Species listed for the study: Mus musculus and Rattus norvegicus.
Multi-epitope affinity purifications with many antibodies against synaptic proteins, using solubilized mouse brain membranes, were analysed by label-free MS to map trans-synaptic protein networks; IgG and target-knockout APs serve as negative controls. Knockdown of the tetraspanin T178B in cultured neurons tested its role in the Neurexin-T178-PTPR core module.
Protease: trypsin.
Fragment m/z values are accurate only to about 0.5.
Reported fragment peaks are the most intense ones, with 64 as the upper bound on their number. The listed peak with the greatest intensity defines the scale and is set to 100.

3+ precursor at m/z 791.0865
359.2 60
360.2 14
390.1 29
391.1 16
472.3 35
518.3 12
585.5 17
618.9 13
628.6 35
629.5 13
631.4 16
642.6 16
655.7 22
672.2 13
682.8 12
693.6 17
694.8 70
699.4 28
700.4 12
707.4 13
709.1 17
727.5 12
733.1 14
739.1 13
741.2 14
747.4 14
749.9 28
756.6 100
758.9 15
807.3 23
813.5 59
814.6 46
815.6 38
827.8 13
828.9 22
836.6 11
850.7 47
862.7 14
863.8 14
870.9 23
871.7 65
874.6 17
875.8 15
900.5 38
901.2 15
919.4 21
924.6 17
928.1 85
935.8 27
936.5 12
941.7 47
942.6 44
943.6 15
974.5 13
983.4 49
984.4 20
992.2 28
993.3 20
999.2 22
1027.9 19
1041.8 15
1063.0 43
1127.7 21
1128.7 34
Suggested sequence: (fo)-FDVQLKDLEKWQNNLLPSR, 90%
Modified residues: formylation on the N-terminus | Molecular formula: C107H167N29O32 | Mass error: +1.9 ppm | Share of listed intensity explained: 31% | Cleavages seen: 14 of 18 | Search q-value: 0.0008 | Residues whose order the peaks leave open: F1-D2, L8-E9, P17-R19
Assigned peaks: y3 +PSR = 359.2, y4 +L = 472.3, y5 +L = 585.5, y6 +N = 699.4, y7 +N = 813.5, y8 +Q = 941.7, y9 +W = 1127.7, y10(2+) +K = 628.6, y13(2+) +DLE = 807.3, y14(2+) +K = 870.9, y17(3+) +VQL = 694.8, b3 +(fo)-FDV = 390.1, b4 +Q = 518.3, b5 +L = 631.4, b7 +KD = 874.6, y3+i = 360.2, y6+i = 700.4